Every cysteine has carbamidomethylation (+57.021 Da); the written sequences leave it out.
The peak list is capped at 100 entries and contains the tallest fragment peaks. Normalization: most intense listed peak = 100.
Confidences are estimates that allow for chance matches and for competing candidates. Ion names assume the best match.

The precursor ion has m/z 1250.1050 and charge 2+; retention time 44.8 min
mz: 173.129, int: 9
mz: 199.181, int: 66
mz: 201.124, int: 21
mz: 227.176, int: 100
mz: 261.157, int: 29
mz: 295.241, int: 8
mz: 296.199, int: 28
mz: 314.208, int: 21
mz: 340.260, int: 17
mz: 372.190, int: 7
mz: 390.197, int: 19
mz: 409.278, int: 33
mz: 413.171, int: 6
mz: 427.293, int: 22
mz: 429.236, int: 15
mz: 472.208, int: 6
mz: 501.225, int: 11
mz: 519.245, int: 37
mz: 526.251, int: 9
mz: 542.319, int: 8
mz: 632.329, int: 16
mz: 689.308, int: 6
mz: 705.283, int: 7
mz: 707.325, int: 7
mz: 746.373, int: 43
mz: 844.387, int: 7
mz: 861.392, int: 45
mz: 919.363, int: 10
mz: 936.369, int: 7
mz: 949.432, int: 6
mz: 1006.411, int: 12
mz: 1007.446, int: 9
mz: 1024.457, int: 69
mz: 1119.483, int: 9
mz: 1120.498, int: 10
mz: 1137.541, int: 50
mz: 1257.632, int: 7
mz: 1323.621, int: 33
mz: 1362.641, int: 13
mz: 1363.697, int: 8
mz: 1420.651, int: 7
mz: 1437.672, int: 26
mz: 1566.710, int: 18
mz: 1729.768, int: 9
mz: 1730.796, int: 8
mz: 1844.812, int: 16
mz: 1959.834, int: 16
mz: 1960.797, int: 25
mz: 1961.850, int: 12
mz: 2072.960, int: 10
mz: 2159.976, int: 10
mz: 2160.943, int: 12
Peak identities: y2 (261.16), y3 (390.20), y4 (519.25), y5 (632.33), y6 (746.37), y7 (861.39), y8 (1024.46), y9 (1137.54), y10 (1323.62), y11 (1437.67), y12 (1566.71), y13 (1729.77), y14 (1844.81), y15 (1959.83), y17 (2159.98), b2 (227.18), b3 (340.26), b4 (427.29), b11 (1362.64), y3-18 (372.19), y4-18 (501.23), y8-17 (1007.45), y9-17 (1120.50), y11-17 (1420.65), b4-18 (409.28), a2 (199.18), LS-28 internal (173.13), LS internal (201.12), LLS-18 internal (296.20), LLS internal (314.21), LSLD internal (429.24), DNIE internal (472.21)
Call: ILLSLDDYENWLYDNIEENK
Estimated confidence: 0.99
Mods: none | Elemental formula: C113H167N25O39 | Mass error: +4.1 ppm | Intensity explained: 82% | Cleavages seen: 17 of 19 | Residues the ladder does not order: N19-K20

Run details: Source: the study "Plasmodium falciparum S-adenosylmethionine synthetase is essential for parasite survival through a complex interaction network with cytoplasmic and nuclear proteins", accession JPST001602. Experimental condition: organism: Plasmodium falciparum; strain: NF54; extract: streptavidin pull-down of biotinylated proteins; method: nanoLC-MS/MS Orbitrap Exploris 480 DDA positive mode. Digestion: trypsin. Which fragmentation method? HCD.